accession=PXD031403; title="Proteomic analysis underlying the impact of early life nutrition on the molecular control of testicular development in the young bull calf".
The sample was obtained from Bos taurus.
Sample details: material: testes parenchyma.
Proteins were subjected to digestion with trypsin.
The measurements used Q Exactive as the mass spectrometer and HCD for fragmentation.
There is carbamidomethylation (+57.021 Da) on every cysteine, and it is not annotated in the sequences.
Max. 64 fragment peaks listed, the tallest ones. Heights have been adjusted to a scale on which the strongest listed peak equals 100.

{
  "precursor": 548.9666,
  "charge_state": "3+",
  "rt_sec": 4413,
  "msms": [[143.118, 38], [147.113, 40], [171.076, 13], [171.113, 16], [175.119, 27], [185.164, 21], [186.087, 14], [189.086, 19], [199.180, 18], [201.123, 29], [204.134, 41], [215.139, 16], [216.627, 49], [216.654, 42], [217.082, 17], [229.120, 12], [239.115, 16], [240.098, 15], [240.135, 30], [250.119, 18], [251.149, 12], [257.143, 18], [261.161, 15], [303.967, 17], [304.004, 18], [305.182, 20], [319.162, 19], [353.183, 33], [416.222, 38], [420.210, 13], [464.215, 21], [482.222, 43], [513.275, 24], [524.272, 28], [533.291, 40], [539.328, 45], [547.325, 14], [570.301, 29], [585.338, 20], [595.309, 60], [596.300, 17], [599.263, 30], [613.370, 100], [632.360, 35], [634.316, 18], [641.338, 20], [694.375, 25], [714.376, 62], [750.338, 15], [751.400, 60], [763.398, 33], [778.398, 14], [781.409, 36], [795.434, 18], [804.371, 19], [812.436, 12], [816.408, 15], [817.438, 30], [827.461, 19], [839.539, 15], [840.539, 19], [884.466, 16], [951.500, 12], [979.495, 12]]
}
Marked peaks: y1 147.113 | y2 204.134 | y3 319.162 | y4 482.222 | y5 595.309 | y6 694.375 | y7 751.400 | b7 781.409 | y4-H2O 464.215 | b2-H2O 240.135 | b5-H2O 547.325 | b7-H2O 763.398 | internal PPLTD 524.272
Candidate: EKPPLTDIGVLYDGK, probability 0.99
Mods: none
Molecular formula: C75H121N17O24
Mass error: +0.6 ppm
Explained intensity: 27%
Backbone bonds with an ion: 8 of 14
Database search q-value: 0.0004